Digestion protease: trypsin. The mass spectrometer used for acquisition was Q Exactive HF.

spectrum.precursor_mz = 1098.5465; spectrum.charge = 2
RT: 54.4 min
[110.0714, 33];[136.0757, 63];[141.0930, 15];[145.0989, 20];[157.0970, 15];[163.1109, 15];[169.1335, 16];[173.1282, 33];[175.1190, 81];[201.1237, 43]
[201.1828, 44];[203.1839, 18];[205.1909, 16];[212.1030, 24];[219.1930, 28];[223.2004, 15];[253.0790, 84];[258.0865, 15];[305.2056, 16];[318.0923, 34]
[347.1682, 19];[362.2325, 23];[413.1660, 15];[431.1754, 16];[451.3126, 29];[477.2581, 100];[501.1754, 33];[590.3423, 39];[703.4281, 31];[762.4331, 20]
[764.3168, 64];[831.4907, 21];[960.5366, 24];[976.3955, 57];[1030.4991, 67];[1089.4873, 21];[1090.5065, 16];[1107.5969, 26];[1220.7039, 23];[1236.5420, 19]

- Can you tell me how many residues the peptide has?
  Number of residues: 17.

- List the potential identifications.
  (itraq8)-GDLLQEFLPDSSNEGDR - 99%

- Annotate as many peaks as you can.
  y1 at 175.1190; y3 at 347.1682; b1 at 362.2325; y8-H2O 2+ at 431.1754; b2 at 477.2581; b3 at 590.3423; b4 at 703.4281; y7 at 764.3168; b5 at 831.4907; b6 at 960.5366; y9 at 976.3955; y10 at 1089.4873; b7 at 1107.5969; b8 at 1220.7039; y11 at 1236.5420